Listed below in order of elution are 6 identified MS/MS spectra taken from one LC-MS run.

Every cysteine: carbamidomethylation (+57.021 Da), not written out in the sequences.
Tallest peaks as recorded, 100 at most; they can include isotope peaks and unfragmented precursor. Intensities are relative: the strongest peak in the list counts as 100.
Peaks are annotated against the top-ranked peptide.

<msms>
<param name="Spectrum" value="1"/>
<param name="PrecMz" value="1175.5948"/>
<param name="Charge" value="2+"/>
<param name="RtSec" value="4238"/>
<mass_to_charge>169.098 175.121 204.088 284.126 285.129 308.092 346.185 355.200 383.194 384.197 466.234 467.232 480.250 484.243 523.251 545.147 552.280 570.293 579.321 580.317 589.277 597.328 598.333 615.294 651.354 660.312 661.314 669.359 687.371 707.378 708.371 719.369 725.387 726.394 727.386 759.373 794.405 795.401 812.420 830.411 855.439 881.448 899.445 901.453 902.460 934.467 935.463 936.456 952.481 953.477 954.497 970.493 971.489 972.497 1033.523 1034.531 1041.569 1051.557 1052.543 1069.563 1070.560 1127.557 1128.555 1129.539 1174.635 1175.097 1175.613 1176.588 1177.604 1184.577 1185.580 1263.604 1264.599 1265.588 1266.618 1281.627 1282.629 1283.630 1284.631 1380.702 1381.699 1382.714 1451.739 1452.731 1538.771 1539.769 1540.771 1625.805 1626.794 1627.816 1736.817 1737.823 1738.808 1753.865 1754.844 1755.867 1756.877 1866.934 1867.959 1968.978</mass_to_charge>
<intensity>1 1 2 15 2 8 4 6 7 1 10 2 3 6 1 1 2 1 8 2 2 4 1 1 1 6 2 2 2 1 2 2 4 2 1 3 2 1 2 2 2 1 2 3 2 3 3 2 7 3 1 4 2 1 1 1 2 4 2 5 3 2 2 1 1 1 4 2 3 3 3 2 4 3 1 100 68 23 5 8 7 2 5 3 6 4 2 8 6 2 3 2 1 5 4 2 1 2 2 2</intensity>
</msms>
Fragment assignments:
175.121	y1
346.185	y3
589.277	y5
660.312	y6
759.373	y7
830.411	y8
901.453	y9
1127.557	y11
1184.577	y12
1281.627	y13
1380.702	y14
1451.739	y15
1538.771	y16
1625.805	y17
1753.865	y18
1866.934	y19
169.098	b2
284.126	b3
383.194	b4
484.243	b5
597.328	b6
725.387	b7
812.420	b8
899.445	b9
970.493	b10
1069.563	b11
1263.604	y13-H2O
1264.599	y13-NH3
1736.817	y18-NH3
466.234	b5-H2O
579.321	b6-H2O
707.378	b7-H2O
708.371	b7-NH3
794.405	b8-H2O
881.448	b9-H2O
952.481	b10-H2O
1051.557	b11-H2O
1052.543	b11-NH3
355.200	a4
1041.569	a11
285.129	b3 13C
384.197	b4 13C
598.333	b6 13C
661.314	y6 13C
726.394	b7 13C
902.460	y9 13C
953.477	b10-H2O 13C
971.489	b10 13C
972.497	b10 13C2
1070.560	b11 13C
1128.555	y11 13C
1185.580	y12 13C
1282.629	y13 13C
1283.630	y13 13C2
1284.631	y13 13C3
1381.699	y14 13C
1382.714	y14 13C2
1452.731	y15 13C
1539.769	y16 13C
1540.771	y16 13C2
1737.823	y18-NH3 13C
ID: PADVTIQSSAVPGPEAAVANEGNR, probability 99%

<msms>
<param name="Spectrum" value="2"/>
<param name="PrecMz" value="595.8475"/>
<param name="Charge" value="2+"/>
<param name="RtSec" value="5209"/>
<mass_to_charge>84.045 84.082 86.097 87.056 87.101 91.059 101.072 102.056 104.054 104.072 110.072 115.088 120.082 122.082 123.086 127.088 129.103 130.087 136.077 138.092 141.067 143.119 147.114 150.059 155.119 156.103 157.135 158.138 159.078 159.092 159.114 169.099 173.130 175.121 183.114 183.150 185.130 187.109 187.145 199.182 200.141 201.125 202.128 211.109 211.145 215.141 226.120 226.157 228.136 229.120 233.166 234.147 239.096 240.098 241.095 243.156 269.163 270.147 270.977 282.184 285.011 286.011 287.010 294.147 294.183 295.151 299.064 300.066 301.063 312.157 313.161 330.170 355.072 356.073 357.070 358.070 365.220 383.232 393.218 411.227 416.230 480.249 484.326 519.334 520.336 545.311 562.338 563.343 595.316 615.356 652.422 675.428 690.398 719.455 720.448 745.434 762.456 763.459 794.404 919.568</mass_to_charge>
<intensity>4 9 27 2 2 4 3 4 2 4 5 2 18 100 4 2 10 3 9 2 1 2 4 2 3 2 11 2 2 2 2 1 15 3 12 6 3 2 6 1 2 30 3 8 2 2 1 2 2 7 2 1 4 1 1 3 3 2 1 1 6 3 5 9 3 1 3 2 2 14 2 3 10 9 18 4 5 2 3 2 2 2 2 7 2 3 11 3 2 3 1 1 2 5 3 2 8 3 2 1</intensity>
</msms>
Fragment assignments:
147.114	y1
294.183	y2
562.338	y4
675.428	y5
762.456	y6
229.120	b2
330.170	b3
129.103	y1-H2O
130.087	y1-NH3
545.311	y4-NH3
745.434	y6-NH3
211.109	b2-H2O
312.157	b3-H2O
411.227	b4-H2O
102.056	a1
201.125	a2
416.230	int(PK[+43.0058]F)
84.045	E-H2O immonium
84.082	K-NH3 immonium
86.097	L/I immonium
120.082	F immonium
87.101	L/I immonium 13C
202.128	a2 13C
313.161	b3-H2O 13C
563.343	y4 13C
763.459	y6 13C
ID: EVTVSLPK[+43.0058]FK, probability 90%

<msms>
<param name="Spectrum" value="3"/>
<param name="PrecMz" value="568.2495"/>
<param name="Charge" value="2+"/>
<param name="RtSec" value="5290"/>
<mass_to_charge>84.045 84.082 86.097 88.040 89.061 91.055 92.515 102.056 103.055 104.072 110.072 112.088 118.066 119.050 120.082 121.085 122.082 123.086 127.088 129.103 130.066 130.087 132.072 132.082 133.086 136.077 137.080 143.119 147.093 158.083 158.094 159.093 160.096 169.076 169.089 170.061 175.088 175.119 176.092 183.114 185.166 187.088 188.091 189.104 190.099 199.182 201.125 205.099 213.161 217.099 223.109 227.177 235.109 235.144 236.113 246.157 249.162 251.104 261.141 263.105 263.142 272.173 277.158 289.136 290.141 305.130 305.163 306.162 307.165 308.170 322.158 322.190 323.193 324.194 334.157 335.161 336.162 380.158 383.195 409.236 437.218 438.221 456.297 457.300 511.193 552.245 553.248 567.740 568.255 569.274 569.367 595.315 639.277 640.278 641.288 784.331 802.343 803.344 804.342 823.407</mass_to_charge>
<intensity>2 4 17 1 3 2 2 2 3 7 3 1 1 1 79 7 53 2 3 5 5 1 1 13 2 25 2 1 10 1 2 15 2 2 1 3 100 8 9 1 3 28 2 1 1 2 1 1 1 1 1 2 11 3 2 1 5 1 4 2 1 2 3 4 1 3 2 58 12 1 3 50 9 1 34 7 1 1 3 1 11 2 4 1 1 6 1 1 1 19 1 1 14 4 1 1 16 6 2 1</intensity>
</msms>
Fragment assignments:
175.119	y1
322.190	y2
437.218	y3
552.245	y4
639.277	y5
802.343	y6
334.157	b2
158.094	y1-NH3
305.163	y2-NH3
784.331	y6-H2O
306.162	a2
223.109	int(YS-CO)
235.109	int(DF-CO)
251.104	int(YS)
263.105	int(DF)
88.040	D immonium
112.088	R-NH3 immonium
120.082	F immonium
136.077	Y immonium
159.093	W immonium
121.085	F immonium 13C
137.080	Y immonium 13C
160.096	W immonium 13C
236.113	int(DF-CO) 13C
307.165	a2 13C
308.170	a2 13C2
323.193	y2 13C
324.194	y2 13C2
335.161	b2 13C
336.162	b2 13C2
438.221	y3 13C
553.248	y4 13C
640.278	y5 13C
803.344	y6 13C
804.342	y6 13C2
ID: FWYSN[+0.9840]DFR, probability 99%

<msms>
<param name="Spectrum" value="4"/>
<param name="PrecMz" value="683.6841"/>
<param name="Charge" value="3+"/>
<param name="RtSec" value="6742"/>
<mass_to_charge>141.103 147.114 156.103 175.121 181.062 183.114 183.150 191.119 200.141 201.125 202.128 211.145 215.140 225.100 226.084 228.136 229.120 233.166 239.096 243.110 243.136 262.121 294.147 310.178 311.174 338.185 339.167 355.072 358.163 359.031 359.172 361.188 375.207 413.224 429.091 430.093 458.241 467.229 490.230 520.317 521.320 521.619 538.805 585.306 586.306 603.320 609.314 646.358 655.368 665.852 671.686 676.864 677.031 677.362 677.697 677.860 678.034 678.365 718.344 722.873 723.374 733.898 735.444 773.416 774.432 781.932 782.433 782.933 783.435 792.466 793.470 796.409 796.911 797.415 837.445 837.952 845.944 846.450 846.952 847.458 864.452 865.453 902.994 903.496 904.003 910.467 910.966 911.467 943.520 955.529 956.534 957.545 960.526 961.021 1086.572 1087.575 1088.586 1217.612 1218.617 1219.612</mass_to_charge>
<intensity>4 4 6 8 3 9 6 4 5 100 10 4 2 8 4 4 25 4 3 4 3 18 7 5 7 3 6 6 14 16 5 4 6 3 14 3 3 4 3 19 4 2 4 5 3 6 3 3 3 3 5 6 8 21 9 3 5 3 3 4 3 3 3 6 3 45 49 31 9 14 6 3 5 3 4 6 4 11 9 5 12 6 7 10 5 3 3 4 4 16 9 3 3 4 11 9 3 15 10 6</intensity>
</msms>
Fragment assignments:
147.114	y1
310.178	y2
520.317	y4
735.444	y6
792.466	y7
955.529	y8
1086.572	y9
1217.612	y10
609.314	y10++
665.852	y11++
722.873	y12++
796.409	y13++
845.944	y14++
910.467	y15++
229.120	b2
358.163	b3
718.344	b6
201.125	a2
361.188	int(VFN)
375.207	int(FNI)
490.230	int(EVFN)
202.128	a2 13C
521.320	y4 13C
723.374	y12++ 13C
793.470	y7 13C
796.911	y13++ 13C
797.415	y13++ 13C2
846.450	y14++ 13C
846.952	y14++ 13C2
847.458	y14++ 13C3
910.966	y15++ 13C
911.467	y15++ 13C2
956.534	y8 13C
957.545	y8 13C2
1087.575	y9 13C
1088.586	y9 13C2
1218.617	y10 13C
1219.612	y10 13C2
ID: DIEVFNIMMYGSKPIYK as its M+1 isotope, probability 99%

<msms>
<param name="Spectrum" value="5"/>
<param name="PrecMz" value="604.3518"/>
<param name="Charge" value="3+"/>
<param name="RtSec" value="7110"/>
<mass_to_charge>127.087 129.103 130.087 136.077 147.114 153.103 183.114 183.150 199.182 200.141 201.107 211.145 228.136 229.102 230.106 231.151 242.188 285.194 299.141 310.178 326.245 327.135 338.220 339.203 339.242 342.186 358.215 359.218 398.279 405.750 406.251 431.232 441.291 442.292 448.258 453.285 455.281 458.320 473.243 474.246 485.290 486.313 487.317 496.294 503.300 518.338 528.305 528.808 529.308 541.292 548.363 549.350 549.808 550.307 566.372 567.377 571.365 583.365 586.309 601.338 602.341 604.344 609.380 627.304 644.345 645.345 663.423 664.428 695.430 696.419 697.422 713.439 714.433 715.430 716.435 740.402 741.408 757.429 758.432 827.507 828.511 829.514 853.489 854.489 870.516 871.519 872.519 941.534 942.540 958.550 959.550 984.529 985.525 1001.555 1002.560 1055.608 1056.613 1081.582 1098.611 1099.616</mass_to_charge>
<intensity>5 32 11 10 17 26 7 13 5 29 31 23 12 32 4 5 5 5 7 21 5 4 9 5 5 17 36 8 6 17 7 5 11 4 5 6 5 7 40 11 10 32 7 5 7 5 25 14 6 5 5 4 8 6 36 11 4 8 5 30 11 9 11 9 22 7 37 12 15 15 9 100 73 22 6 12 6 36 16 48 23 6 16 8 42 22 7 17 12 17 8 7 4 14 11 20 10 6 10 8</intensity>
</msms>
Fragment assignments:
147.114	y1
310.178	y2
473.243	y3
644.345	y4
757.429	y5
870.516	y6
1001.555	y7
1098.611	y8
549.808	y8++
228.136	b2
453.285	b4
566.372	b5
713.439	b6
405.750	b7++
941.534	b8
129.103	y1-H2O
130.087	y1-NH3
740.402	y5-NH3
853.489	y6-NH3
984.529	y7-NH3
1081.582	y8-NH3
541.292	y8-NH3++
338.220	b3-H2O
339.203	b3-NH3
548.363	b5-H2O
695.430	b6-H2O
696.419	b6-NH3
200.141	a2
183.150	int(PL-CO)
201.107	int(PM-CO)
211.145	int(PL)
229.102	int(PM)
242.188	int(LK)
285.194	int(LK[+43.0058])
299.141	int(YY-CO)
327.135	int(YY)
339.242	int(LKP)
342.186	int(PML)
358.215	int(PLF)
398.279	int(LLK[+43.0058])
448.258	int(LK[+43.0058]Y)
486.313	int(KPLF)
586.309	int(PLFPM)
136.077	Y immonium
230.106	int(PM) 13C
359.218	int(PLF) 13C
406.251	b7++ 13C
474.246	y3 13C
487.317	int(KPLF) 13C
550.307	y8++ 13C
567.377	b5 13C
645.345	y4 13C
697.422	b6-NH3 13C
741.408	y5-NH3 13C
758.432	y5 13C
854.489	y6-NH3 13C
871.519	y6 13C
872.519	y6 13C2
942.540	b8 13C
985.525	y7-NH3 13C
1002.560	y7 13C
1099.616	y8 13C
ID: NLKPLFPMLLK[+43.0058]YYK, probability 90%

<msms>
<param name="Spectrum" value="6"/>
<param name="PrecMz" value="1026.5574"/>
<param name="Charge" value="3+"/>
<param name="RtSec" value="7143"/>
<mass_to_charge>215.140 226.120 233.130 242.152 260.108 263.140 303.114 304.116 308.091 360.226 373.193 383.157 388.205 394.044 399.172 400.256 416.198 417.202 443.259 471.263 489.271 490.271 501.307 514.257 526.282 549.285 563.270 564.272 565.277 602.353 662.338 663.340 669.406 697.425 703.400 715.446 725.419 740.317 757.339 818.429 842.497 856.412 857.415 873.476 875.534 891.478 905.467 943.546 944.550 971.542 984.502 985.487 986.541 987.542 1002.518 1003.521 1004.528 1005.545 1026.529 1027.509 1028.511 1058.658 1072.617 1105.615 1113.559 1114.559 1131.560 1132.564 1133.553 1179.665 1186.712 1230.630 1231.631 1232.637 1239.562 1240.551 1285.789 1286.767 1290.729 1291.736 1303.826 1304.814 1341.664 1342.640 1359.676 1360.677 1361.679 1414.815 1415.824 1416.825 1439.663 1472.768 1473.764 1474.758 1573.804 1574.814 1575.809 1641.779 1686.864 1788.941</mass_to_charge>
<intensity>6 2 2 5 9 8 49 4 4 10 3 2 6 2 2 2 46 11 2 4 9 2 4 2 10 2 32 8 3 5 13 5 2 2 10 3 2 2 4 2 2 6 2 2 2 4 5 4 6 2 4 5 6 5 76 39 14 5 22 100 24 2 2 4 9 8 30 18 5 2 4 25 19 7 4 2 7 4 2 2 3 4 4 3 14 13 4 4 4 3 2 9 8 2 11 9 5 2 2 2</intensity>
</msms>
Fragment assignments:
360.226	y3
489.271	y4
602.353	y5
703.400	y6
818.429	y7
905.467	y8
1002.518	y9
1131.560	y10
1230.630	y11
1359.676	y12
1472.768	y13
1573.804	y14
303.114	b2
416.198	b3
563.270	b4
662.338	b5
891.478	b7
1105.615	b9
1290.729	b11
471.263	y4-H2O
984.502	y9-H2O
985.487	y9-NH3
1113.559	y10-H2O
1341.664	y12-H2O
1342.640	y12-NH3
399.172	b3-NH3
873.476	b7-H2O
986.541	b8-H2O
388.205	a3
215.140	int(TL)
242.152	int(QI)
304.116	int(SDT)
400.256	int(LTGK)
417.202	int(SDTI)
514.257	int(PSDTI)
490.271	y4 13C
564.272	b4 13C
565.277	b4 13C2
663.340	b5 13C
987.542	b8-H2O 13C
1003.521	y9 13C
1004.528	y9 13C2
1114.559	y10-H2O 13C
1132.564	y10 13C
1231.631	y11 13C
1232.637	y11 13C2
1291.736	b11 13C
1360.677	y12 13C
1361.679	y12 13C2
1473.764	y13 13C
1474.758	y13 13C2
1574.814	y14 13C
1575.809	y14 13C2
ID: [+43.0058]-MQIFVKTLTGKTITLEVEPSDTIENVK, probability 90%

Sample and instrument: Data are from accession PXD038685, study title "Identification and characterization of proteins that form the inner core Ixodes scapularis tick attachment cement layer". Species listed for the study: Ixodes scapularis and Oryctolagus cuniculus. The study identifies proteins forming the inner core layer of Ixodes scapularis attachment cement, aiming to find targets whose disruption would prevent tick feeding. Cement was isolated by laser-capture microdissection from cryosections of rabbit skin biopsies at sites where adult female ticks had been attached for 6 h or 24 h, and proteins were identified by LC-MS/MS, with unfed tick mouthparts used for comparison. Laser-captured cement from skin cryosections extracted in urea buffer, reduced (TCEP), alkylated (iodoacetamide), trypsin-digested in solution; nanoflow reversed-phase C18 LC-MS/MS on Easy NanoLC II with Q Exactive, searched against tick and rabbit proteins. Proteolysis: trypsin. Spectra from Q Exactive HF.